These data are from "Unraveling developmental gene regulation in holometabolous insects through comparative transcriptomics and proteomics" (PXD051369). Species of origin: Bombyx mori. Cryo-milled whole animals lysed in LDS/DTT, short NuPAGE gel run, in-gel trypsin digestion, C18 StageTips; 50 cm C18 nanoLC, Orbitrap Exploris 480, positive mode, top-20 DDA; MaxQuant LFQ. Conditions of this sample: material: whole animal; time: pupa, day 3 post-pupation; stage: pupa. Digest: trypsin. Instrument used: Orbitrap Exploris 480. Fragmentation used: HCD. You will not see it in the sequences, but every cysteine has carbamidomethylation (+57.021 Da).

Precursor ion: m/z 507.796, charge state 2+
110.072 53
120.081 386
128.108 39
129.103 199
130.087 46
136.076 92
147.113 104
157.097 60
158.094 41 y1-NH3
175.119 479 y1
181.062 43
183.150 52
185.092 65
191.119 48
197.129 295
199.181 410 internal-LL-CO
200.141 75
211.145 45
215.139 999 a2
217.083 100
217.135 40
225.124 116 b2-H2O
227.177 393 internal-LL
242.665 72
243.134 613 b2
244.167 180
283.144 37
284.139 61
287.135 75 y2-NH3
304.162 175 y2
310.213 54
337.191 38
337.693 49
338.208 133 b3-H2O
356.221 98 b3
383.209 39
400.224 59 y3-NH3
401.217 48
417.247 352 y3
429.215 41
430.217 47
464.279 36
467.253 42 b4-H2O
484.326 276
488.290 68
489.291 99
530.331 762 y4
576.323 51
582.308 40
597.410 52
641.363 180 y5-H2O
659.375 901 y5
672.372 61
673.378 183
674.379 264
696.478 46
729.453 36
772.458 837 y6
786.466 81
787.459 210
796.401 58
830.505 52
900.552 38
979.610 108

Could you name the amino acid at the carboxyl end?
Residue: arginine (R).

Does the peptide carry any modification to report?
No, there is none to report.

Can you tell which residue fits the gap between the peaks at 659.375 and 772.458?
The gap equals 113.083 and corresponds to leucine or isoleucine (L/I), which has a residue mass of 113.084.

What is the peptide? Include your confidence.
#1 ELLELLER, probability 0.99